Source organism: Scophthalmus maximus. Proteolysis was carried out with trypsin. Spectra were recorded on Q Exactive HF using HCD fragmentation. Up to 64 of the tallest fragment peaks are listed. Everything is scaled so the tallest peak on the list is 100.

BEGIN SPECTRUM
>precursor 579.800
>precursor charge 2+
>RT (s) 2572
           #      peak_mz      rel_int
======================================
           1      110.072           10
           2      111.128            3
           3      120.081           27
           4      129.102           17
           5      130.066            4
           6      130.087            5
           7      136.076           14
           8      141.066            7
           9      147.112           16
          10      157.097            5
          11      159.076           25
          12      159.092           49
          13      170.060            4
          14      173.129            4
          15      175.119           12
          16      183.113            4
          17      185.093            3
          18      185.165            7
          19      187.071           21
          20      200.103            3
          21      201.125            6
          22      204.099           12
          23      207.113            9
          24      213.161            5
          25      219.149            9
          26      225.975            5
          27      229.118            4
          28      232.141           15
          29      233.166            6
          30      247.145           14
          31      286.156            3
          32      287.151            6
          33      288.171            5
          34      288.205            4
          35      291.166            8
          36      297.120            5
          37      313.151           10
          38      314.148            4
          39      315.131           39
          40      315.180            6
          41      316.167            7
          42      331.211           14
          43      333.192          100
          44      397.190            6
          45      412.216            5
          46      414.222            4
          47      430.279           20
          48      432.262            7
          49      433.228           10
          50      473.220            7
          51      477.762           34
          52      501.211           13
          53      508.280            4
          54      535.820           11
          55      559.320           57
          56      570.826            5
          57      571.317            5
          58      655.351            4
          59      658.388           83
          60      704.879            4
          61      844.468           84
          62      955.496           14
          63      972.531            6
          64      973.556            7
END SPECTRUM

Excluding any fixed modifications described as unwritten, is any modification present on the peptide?
Yes, this peptide has deamidation on N1.

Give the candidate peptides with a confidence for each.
{"N(+0.98)AQWVEVVGR": 0.99}

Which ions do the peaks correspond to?
VG-CO internal 129.10
VG internal 157.10
a2+ 159.08
imm W 159.09
y1+ 175.12
b2+ 187.07
AQ internal 200.10
VE-CO internal 201.13
VE internal 229.12
y2+ 232.14
WV internal 286.16
b3-H2O+ 297.12
b3+ 315.13
y3+ 331.21
y7-NH3++ 414.22
y4+ 430.28
y8-H2O++ 477.76
b4+ 501.21
y5+ 559.32
y6+ 658.39
y7+ 844.47
y8-NH3+ 955.50
y8+ 972.53

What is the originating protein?
Pterin-4-alpha-carbinolamine dehydratase (pcbd1, A0A8D3ED52), residues 22 to 31; it is shared, with other genes numbering 1.

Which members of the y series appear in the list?
y1, y2, y3, y4, y5, y6, y7 and y8.

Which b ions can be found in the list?
b2, b3 and b4.